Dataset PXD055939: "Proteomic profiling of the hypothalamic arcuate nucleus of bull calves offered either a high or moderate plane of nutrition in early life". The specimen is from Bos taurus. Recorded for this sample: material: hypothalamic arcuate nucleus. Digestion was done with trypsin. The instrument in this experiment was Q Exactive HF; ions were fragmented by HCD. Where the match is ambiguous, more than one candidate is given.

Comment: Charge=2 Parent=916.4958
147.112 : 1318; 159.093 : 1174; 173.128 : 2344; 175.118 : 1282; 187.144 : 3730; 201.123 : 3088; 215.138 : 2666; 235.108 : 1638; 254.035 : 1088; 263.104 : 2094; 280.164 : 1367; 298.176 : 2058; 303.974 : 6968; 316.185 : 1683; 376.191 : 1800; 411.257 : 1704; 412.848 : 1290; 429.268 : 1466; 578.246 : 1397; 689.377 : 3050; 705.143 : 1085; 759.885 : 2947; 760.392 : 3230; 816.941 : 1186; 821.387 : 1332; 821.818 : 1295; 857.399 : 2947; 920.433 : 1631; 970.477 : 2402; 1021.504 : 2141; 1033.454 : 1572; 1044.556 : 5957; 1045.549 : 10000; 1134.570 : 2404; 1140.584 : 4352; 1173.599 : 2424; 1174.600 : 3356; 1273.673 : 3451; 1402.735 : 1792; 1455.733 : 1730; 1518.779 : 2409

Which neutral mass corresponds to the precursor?
From (m/z − 1.00728) × 2 we get 1830.977 Da.

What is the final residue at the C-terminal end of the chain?
K, lysine.

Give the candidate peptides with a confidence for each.
SILPSSLLTVC[+57.0215]QEGSLK, 0.99

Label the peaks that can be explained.
| m/z | ion |
|---|---|
| 147.112 | y1 |
| 173.128 | a2 |
| 201.123 | b2 |
| 280.164 | LPS-H2O internal |
| 298.176 | LPS internal |
| 411.257 | b4 |
| 759.885 | y14(2+) |
| 760.392 | y14(2+) M+1 |
| 821.387 | y7 |
| 920.433 | y8 |
| 1021.504 | y9 |
| 1134.570 | y10 |
| 1518.779 | y14 |

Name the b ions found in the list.
b2 and b4.